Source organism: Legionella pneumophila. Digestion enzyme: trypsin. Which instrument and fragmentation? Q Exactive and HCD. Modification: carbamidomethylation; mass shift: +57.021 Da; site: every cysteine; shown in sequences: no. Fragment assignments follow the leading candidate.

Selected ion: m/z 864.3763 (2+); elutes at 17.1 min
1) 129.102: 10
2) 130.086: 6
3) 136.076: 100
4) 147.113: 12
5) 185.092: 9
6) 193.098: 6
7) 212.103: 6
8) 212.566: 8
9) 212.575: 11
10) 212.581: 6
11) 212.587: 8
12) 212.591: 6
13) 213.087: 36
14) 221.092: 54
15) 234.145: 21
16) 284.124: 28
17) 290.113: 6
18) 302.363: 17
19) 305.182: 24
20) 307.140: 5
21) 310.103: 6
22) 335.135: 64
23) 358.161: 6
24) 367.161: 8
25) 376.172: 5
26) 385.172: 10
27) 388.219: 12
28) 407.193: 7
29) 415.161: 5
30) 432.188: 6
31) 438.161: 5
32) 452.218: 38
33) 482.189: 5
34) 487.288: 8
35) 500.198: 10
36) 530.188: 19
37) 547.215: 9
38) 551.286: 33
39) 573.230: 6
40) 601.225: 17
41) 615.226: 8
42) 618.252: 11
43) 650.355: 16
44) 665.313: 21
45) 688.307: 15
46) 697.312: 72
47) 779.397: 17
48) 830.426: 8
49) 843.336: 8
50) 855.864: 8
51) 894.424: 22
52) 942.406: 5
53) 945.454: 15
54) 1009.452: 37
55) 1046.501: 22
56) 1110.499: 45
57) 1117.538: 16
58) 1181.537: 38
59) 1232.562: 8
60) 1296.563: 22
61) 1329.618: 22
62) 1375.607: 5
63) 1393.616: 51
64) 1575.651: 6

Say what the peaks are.
129.102 y(1)-H2O, 130.086 y(1)-NH3, 136.076 immonium Y, 147.113 y(1), 185.092 PD-CO internal, 193.098 a(2), 212.103 NP internal, 213.087 PD internal, 221.092 b(2), 234.145 y(2), 284.124 PDA internal, 305.182 y(3), 307.140 a(3), 335.135 b(3), 385.172 PDAT internal, 388.219 y(4)-CH4SO, 415.161 b(4)-NH3, 432.188 b(4), 452.218 y(4), 487.288 y(5)-CH4SO, 500.198 PDATD internal, 530.188 b(5)-NH3, 547.215 b(5), 551.286 y(5), 601.225 b(6)-NH3, 615.226 PDATDD internal, 618.252 b(6), 650.355 y(6), 665.313 y(13)-CH4SO^2+, 688.307 y(13)-H2O^2+, 697.312 y(13)^2+, 779.397 y(7), 830.426 y(8)-CH4SO, 855.864 p-NH3^2+, 894.424 y(8), 945.454 y(9)-CH4SO, 1009.452 y(9), 1046.501 y(10)-CH4SO, 1110.499 y(10), 1117.538 y(11)-CH4SO, 1181.537 y(11), 1232.562 y(12)-CH4SO, 1296.563 y(12), 1329.618 y(13)-CH4SO, 1375.607 y(13)-H2O, 1393.616 y(13)

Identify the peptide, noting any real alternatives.
YGNPDATDDEVVM(+15.99)ASK (99%)

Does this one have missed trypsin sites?
Zero missed sites.

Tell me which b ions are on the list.
b2, b3, b4, b5 and b6.